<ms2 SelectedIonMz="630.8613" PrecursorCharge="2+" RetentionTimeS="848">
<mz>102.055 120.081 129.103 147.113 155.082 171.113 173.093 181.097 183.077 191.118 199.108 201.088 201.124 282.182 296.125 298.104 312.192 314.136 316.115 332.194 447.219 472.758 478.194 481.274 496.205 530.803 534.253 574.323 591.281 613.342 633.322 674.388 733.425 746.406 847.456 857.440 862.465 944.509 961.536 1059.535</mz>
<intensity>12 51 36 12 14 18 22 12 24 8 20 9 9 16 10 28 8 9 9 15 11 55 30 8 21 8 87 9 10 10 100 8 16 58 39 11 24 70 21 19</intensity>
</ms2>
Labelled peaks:
944.509,y9-NH3
472.758,y9-NH3++
129.103,y1-H2O
862.465,y8
961.536,y9
733.425,y7
282.182,b3-H2O
147.113,y1
102.055,imm. E
574.323,y11++
201.124,b2
530.803,y10++
481.274,y9++
Suggested sequence: LSVVESGLKNSK - 0.99
Mods: none
Calculated monoisotopic mass: 1259.7085 Da
Share of listed intensity explained: 31%
Backbone bonds with an ion: 6 of 11
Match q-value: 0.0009
Protein match: UPF0284 protein MMP0338 (MMP0338, Q6M0D3)
Protein positions: 187-198
Species: Methanococcus maripaludis
Observed mass: 1259.708 Da
Stretches of unproven order: S6-S11
Likely interfering peptide: EADPTLVSDNAK [z=2] - b2 201.088, b3 316.115, y3 332.194, y4 447.219, y5 534.253, y6 633.322, y7 746.406, y8 847.456, y10 1059.535

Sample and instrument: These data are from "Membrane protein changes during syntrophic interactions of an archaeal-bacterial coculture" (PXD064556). The study's record names Nitratidesulfovibrio vulgaris str. Hildenborough and Methanococcus maripaludis S2. Experimental condition: treatment: monoculture; material: whole cells; medium: CCMA medium, anaerobic, 37 °C; time: stationary phase. Protease: trypsin. Instrument used: Orbitrap Exploris 480. Fragmentation used: HCD.